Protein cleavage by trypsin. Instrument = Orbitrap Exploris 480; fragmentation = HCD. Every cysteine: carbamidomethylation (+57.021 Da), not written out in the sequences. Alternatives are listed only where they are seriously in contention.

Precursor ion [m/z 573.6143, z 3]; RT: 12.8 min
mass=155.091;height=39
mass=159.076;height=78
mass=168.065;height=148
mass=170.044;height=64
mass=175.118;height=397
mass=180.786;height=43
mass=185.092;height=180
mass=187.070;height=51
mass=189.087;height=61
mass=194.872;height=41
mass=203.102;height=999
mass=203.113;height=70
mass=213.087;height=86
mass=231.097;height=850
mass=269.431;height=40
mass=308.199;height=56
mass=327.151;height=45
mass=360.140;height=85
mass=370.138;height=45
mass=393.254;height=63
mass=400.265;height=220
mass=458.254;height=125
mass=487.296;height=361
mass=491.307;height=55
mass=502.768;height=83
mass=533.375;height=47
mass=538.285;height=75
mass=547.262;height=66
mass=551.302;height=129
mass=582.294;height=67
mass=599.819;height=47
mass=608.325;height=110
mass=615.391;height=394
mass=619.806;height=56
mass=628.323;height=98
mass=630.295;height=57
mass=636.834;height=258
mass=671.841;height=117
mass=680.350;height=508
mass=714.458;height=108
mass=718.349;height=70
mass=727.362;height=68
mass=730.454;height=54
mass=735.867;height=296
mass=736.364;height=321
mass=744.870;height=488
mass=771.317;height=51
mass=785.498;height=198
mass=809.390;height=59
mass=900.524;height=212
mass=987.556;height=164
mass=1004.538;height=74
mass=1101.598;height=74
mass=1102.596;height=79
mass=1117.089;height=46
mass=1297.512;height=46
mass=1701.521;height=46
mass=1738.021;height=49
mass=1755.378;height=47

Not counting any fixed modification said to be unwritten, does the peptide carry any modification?
None to report.

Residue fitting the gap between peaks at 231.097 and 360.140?
Peak-to-peak difference 129.043; matches glutamate (E), residue mass 129.043.

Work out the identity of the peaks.
175.118 y1; 400.265 y3; 487.296 y4; 615.391 y5; 308.199 y5²⁺; 714.458 y6; 785.498 y7; 393.254 y7²⁺; 900.524 y8; 987.556 y9; 1101.598 y10; 551.302 y10²⁺; 608.325 y11²⁺; 636.834 y12²⁺; 680.350 y13²⁺; 744.870 y14²⁺; 809.390 y15²⁺; 231.097 b2; 360.140 b3; 628.323 y12-NH3²⁺; 671.841 y13-NH3²⁺; 735.867 y14-H2O²⁺; 736.364 y14-NH3²⁺; 213.087 b2-H2O; 203.102 a2; 159.076 int. DA-CO; 185.092 int. SP; 187.070 int. DA; 1102.596 y10 M+1

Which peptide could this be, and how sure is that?
TEESGNNSDAVKSPKR
How sure: 0.99
Alternative assignments: none

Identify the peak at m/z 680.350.
The ion y13²⁺ accounts for m/z 680.350: the last 13 residues (SGNNSDAVKSPKR), charge 2+.